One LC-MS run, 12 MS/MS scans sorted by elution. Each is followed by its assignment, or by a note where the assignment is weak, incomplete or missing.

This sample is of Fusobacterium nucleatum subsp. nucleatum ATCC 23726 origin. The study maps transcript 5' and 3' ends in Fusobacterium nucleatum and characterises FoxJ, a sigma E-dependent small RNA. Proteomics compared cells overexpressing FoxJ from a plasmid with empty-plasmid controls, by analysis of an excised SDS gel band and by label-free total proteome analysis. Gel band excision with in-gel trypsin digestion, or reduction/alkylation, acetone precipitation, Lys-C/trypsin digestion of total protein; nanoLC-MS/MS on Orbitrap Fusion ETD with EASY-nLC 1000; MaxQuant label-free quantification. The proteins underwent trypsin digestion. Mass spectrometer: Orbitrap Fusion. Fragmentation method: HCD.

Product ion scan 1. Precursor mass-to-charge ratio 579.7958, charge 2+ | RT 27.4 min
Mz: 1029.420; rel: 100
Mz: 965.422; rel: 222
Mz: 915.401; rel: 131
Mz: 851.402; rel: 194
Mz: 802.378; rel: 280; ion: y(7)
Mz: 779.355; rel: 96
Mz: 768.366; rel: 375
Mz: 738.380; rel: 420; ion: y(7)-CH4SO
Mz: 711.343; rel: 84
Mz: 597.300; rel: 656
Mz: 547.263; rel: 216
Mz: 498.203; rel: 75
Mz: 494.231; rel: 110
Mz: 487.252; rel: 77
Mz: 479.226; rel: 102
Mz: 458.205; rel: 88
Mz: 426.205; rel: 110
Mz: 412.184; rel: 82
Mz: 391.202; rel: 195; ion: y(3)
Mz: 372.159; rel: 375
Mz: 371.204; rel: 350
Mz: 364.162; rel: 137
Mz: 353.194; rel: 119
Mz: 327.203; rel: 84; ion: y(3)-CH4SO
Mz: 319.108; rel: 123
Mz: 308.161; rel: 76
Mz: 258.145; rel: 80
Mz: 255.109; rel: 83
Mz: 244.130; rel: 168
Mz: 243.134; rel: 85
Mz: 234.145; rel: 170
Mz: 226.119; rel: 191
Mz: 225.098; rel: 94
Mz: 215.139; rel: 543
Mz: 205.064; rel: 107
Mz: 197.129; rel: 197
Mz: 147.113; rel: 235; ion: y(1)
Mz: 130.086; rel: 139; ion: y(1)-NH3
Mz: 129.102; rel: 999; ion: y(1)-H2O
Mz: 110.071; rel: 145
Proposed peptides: {"IDKPEANPM[+15.9949]K": "highly likely"}

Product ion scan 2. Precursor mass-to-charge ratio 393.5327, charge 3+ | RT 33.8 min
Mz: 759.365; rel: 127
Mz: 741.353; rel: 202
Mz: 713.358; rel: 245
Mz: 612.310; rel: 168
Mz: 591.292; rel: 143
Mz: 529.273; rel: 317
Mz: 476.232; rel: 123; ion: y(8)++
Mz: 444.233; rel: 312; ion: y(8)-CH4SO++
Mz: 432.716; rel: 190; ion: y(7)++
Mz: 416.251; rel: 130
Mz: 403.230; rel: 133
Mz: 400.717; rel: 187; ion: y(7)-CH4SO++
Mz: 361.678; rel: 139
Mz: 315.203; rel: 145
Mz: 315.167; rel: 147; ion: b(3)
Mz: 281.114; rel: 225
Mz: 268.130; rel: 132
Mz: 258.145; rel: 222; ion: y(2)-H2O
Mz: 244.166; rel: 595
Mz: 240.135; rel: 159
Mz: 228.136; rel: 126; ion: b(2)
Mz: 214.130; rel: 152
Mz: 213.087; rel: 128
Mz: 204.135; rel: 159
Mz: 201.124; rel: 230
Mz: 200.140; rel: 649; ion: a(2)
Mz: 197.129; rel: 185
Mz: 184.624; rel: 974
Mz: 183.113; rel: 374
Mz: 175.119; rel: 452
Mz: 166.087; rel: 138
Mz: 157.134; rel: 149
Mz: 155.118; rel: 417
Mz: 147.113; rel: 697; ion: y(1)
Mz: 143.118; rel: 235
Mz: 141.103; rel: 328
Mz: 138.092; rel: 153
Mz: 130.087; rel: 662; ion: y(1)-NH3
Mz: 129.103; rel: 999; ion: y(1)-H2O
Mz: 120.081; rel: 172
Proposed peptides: {"NLSGIRDM[+15.9949]EK": "highly likely"}

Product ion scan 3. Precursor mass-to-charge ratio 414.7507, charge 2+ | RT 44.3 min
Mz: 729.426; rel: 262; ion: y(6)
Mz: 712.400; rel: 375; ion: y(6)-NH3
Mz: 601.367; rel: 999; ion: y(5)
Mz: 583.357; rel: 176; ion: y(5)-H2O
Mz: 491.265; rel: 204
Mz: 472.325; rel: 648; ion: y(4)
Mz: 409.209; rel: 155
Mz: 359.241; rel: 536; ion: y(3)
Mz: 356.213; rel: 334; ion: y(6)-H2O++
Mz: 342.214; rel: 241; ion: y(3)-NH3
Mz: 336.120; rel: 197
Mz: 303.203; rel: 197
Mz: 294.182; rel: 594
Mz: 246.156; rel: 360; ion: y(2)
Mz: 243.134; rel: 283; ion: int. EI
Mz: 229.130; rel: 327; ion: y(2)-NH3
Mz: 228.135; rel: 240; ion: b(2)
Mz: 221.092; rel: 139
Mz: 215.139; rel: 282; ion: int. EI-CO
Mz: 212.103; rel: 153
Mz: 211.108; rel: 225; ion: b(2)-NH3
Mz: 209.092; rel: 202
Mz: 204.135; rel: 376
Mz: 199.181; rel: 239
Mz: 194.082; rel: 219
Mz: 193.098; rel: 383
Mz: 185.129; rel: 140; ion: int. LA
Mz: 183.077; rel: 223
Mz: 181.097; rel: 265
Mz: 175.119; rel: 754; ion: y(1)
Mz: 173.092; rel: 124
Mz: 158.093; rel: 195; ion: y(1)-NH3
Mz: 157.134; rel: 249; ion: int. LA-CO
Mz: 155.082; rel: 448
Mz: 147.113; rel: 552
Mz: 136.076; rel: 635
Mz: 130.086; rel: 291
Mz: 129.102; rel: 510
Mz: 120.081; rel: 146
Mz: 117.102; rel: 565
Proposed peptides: {"VQEILAR": "almost certain"}

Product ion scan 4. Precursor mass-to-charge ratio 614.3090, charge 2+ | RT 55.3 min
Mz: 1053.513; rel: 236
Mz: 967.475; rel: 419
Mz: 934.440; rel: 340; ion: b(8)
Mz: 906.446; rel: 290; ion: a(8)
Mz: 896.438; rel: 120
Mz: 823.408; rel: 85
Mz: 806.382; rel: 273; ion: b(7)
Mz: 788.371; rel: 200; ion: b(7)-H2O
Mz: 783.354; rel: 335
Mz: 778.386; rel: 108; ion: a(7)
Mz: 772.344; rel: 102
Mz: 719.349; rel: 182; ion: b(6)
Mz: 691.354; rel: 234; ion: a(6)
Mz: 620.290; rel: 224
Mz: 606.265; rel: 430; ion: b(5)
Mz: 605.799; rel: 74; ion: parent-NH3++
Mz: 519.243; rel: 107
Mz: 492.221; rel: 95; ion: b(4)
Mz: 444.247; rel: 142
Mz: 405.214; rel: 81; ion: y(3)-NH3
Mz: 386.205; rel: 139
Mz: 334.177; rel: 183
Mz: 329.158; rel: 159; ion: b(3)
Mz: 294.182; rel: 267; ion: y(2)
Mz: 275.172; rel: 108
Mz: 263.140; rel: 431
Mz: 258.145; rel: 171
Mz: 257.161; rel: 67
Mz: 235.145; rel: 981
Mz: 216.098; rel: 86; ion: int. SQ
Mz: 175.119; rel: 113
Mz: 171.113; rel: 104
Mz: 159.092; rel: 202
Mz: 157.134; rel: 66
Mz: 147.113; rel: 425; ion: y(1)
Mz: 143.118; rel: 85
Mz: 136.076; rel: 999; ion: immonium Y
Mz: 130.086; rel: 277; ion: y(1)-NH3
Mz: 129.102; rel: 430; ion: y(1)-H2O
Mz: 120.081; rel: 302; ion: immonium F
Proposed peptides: {"RGDYNLSQFK": "almost certain"}

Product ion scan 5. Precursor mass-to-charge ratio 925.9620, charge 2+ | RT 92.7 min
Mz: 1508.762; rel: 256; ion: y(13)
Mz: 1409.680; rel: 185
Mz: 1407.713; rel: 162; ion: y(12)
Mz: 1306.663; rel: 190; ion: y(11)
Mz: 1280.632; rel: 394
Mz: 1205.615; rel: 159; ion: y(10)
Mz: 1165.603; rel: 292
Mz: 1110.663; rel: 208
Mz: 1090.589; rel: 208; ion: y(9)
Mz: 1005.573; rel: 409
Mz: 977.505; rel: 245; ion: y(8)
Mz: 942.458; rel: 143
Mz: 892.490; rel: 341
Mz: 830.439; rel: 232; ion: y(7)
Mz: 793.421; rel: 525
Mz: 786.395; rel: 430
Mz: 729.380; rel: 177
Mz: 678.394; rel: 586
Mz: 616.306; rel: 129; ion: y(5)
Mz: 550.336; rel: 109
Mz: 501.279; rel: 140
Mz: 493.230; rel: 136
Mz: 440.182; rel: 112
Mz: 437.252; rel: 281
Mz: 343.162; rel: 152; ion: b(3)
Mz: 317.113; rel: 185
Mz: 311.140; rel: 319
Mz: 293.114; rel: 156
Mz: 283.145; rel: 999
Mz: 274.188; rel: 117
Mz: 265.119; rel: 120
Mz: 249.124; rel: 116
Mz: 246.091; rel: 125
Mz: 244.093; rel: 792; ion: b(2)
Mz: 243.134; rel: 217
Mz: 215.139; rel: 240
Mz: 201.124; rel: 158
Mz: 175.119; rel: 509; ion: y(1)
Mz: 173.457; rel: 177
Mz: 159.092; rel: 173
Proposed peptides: {"DQVTTTDLFTLQESPR": "almost certain"}

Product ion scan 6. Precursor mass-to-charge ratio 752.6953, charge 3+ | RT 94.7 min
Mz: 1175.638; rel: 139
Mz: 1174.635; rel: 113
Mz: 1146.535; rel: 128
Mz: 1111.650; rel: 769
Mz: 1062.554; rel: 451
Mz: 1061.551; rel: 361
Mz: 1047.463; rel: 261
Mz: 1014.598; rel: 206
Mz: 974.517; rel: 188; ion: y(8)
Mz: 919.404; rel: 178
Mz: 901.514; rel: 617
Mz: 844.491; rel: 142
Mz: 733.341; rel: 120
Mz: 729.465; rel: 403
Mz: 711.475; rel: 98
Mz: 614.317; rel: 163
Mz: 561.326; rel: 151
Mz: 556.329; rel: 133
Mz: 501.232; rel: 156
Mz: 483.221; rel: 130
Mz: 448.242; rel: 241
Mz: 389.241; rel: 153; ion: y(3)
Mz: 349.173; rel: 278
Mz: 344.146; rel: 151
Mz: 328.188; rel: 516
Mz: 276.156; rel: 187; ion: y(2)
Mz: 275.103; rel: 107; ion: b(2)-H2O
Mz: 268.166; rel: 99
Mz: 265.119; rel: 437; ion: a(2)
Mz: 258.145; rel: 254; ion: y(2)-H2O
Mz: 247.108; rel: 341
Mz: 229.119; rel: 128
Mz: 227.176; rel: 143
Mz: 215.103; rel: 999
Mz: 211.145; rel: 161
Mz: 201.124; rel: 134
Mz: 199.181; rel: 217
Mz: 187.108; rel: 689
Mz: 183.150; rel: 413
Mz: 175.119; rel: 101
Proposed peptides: {"EYTDNLENRFELDEVLEK": "about even"}
Probable co-eluting peptide: DVLLSGGDALLVSDK/2 at m/z 751.41, with 215.10 (b(2)), 328.19 (b(3)), 349.17 (y(3)), 448.24 (y(4)), 561.33 (y(5)), 1061.55 (y(11)), 1174.64 (y(12))

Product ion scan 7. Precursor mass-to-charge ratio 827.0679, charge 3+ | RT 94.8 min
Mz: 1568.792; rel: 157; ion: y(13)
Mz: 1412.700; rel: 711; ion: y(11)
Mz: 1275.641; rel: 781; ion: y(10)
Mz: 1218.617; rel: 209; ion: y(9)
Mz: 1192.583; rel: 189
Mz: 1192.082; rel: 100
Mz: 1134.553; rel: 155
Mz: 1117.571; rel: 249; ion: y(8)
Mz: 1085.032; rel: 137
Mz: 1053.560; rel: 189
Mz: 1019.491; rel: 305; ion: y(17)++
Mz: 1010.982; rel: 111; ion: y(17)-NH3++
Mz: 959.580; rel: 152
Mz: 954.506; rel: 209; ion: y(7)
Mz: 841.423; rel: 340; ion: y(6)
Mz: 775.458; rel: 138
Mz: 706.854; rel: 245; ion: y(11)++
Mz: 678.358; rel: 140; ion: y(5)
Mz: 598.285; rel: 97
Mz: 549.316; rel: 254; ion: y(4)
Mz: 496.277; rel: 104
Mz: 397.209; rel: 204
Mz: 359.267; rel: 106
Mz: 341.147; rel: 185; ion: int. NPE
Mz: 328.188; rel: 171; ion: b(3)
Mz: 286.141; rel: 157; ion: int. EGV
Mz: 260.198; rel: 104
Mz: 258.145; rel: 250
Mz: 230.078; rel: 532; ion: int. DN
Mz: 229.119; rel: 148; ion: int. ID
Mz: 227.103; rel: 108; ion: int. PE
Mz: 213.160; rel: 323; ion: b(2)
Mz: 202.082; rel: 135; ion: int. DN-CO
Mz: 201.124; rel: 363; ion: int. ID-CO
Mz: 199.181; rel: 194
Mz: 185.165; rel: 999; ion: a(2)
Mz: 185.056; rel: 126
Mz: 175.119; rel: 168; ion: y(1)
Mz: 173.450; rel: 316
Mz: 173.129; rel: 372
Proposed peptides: {"VIDNPENEGVHGTYIYENIFR": "almost certain"}

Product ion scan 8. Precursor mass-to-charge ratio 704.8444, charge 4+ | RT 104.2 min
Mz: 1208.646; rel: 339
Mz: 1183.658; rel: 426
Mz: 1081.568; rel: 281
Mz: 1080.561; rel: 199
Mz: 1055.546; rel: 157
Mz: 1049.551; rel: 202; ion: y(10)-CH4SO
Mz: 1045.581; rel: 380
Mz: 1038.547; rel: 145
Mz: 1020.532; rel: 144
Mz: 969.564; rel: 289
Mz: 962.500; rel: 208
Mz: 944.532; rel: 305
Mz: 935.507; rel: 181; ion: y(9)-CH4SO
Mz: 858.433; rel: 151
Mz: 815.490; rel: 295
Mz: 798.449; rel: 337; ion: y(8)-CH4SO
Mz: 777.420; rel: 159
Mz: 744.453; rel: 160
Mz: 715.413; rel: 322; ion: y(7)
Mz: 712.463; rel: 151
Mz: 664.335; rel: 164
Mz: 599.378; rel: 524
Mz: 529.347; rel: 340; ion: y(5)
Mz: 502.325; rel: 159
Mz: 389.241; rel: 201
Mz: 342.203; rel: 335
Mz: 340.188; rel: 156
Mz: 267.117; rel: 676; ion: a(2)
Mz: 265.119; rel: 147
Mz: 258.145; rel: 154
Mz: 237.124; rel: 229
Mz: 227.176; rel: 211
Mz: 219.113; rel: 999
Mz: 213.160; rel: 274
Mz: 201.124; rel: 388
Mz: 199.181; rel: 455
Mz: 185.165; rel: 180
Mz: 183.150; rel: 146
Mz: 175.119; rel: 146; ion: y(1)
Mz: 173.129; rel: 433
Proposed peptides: {"YMGYKPSPLSGFDLFNHM[+15.9949]ADIVAAR": "about even", "YM[+15.9949]GYKPSPLSGFDLFNHMADIVAAR": "less likely"}
Probable co-eluting peptide: ILDVEQLPLEIK/2 at m/z 705.42, with 227.18 (b(2)), 342.20 (b(3)), 389.24 (y(3)), 502.33 (y(4)), 599.38 (y(5)), 712.46 (y(6)), 969.56 (y(8)), 1183.66 (y(10))

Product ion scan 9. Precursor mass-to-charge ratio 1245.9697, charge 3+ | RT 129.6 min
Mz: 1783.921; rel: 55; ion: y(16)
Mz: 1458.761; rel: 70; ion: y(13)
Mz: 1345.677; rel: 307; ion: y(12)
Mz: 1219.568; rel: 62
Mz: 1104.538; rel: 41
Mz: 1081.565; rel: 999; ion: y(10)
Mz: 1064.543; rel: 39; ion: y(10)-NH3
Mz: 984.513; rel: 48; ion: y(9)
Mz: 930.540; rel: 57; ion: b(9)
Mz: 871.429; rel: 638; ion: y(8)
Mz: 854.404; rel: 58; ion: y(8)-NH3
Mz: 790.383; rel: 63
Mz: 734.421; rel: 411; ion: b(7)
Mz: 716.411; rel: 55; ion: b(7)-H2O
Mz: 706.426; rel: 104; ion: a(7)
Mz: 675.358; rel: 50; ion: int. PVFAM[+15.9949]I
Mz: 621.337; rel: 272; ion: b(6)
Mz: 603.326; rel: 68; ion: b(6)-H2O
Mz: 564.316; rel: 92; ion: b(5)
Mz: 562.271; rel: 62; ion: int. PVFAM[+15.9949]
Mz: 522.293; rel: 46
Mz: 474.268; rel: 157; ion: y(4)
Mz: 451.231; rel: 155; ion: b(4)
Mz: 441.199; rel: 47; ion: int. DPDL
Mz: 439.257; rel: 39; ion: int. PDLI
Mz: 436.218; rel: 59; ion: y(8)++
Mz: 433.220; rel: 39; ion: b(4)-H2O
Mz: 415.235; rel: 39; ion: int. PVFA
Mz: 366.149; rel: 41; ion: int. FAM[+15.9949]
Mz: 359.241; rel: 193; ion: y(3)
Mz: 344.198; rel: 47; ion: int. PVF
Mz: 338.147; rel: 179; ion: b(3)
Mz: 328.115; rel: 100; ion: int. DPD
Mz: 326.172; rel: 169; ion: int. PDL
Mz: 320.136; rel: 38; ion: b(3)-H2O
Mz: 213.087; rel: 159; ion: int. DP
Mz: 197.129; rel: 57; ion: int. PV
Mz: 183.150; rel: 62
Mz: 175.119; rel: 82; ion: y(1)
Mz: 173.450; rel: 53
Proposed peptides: {"EAHLLGIPVFAM[+15.9949]IDTNVDPDLITYPIPANDDAIR": "highly likely"}

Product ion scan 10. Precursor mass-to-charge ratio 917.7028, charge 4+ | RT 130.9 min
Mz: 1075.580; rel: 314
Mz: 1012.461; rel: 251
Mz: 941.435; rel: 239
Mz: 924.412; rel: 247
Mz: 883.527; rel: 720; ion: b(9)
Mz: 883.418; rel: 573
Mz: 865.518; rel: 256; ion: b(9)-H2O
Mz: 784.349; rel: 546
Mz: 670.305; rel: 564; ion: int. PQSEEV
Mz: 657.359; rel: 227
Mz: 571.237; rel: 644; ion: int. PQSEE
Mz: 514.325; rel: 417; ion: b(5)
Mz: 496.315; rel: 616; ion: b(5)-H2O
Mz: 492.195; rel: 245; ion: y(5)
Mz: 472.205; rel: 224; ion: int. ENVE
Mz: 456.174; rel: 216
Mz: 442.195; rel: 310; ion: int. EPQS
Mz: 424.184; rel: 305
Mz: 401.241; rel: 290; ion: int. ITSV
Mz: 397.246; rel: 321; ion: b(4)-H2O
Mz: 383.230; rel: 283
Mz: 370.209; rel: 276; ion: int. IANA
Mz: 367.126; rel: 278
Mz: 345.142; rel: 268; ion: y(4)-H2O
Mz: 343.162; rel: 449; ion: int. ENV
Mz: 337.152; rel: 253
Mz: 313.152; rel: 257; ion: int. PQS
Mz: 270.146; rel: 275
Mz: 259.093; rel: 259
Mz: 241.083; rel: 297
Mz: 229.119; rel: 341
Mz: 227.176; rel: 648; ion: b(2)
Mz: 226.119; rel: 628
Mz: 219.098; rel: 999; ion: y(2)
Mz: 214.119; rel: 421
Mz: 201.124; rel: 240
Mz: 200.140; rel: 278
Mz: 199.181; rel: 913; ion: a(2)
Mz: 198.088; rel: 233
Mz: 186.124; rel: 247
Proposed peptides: {"LITSVIANAIVEGNQGIENVEPQSEEVNVEEGSAE": "about even"}

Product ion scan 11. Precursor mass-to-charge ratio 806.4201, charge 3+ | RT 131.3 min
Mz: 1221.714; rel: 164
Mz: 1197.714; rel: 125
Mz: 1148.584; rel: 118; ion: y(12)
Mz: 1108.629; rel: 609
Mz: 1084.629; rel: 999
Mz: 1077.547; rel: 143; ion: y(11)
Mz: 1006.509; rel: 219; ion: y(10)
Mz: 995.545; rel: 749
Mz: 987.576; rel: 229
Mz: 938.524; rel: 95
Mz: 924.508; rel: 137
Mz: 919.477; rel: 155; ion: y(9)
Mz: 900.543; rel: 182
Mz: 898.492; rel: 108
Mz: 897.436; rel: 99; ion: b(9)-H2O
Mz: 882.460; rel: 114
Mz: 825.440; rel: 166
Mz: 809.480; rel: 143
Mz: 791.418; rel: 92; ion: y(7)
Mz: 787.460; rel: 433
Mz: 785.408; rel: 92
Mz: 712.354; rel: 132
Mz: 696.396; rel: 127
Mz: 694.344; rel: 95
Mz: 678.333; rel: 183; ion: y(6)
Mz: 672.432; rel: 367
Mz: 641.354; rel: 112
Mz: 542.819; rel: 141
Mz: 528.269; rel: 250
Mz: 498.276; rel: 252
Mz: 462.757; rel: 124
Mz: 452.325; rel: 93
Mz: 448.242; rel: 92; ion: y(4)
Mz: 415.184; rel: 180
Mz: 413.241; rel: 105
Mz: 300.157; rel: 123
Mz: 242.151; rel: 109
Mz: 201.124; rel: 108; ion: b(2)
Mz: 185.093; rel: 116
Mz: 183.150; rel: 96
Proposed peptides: {"LSNDEVAVSIIQAASGAITESDVK": "highly likely"}

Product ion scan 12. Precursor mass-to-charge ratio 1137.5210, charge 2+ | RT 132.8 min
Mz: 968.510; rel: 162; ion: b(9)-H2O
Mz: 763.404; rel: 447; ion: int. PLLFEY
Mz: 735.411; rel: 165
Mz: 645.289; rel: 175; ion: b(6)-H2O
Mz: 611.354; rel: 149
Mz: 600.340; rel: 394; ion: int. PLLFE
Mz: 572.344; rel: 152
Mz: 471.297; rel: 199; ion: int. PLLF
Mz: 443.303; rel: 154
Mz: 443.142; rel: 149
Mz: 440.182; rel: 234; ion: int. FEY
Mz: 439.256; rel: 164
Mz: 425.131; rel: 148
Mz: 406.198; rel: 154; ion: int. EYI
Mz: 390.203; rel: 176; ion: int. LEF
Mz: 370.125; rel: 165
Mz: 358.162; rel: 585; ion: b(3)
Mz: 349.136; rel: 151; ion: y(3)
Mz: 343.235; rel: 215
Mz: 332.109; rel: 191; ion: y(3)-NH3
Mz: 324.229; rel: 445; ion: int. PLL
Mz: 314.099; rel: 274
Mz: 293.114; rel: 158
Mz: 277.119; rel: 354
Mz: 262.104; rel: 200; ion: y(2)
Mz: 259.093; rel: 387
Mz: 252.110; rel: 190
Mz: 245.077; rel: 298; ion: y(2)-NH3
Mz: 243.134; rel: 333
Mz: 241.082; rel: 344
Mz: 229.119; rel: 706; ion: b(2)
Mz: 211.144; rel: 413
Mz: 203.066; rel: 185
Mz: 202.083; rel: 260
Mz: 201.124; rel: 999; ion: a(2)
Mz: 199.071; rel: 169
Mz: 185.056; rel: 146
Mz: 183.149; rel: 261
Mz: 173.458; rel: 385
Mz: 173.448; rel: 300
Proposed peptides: {"DLEFGTPLLFEYIEEESNE": "about even"}